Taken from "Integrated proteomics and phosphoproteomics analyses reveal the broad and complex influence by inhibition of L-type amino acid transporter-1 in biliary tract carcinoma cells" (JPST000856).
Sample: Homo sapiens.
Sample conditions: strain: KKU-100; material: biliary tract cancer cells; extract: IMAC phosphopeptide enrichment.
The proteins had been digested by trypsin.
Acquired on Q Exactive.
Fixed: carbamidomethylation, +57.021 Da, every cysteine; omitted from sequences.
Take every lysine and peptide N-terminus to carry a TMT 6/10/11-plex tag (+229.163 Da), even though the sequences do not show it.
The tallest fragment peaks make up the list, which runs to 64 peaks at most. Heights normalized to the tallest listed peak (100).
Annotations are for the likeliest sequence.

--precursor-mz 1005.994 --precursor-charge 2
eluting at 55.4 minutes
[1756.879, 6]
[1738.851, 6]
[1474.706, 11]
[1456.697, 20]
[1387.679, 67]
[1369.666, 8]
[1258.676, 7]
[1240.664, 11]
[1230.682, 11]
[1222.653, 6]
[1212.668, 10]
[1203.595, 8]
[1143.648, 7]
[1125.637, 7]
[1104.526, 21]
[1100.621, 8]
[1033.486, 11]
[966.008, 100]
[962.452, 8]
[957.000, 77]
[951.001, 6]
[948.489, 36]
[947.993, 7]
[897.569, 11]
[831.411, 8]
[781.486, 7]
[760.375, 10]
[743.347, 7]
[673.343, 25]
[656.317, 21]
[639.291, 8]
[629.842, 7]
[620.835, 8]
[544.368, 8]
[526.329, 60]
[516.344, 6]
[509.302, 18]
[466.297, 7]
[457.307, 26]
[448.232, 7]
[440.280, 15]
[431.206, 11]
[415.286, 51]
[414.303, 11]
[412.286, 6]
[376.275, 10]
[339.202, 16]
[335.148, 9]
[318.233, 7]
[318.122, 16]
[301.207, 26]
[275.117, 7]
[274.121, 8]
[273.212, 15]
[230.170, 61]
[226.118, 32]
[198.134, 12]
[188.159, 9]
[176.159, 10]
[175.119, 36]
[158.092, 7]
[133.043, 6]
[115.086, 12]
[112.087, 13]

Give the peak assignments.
[(112.087, "immonium R-NH3"), (133.043, "immonium C(cam)"), (158.092, "y1-NH3"), (175.119, "y1"), (226.118, "int. PQ"), (230.170, "cleaved tag"), (273.212, "a1"), (274.121, "int. LC"), (301.207, "b1"), (318.122, "y2-NH3"), (335.148, "y2"), (339.202, "int. PQL"), (431.206, "y3-NH3"), (440.280, "b2-NH3"), (448.232, "y3"), (457.307, "b2"), (526.329, "b3-H3PO4"), (620.835, "b11-H3PO4^2"), (656.317, "y5-NH3"), (673.343, "y5"), (743.347, "y6-NH3"), (760.375, "y6"), (831.411, "y7"), (957.000, "p-H3PO4^2"), (962.452, "y8"), (1033.486, "y9"), (1104.526, "y10"), (1203.595, "y11"), (1240.664, "b11-H3PO4"), (1369.666, "y13-H2O"), (1387.679, "y13"), (1456.697, "y14-H3PO4")]

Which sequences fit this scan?
#1 ARS(ph)PSVAAMASPQLCR	near certain, 99%

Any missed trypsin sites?
1, namely after R2.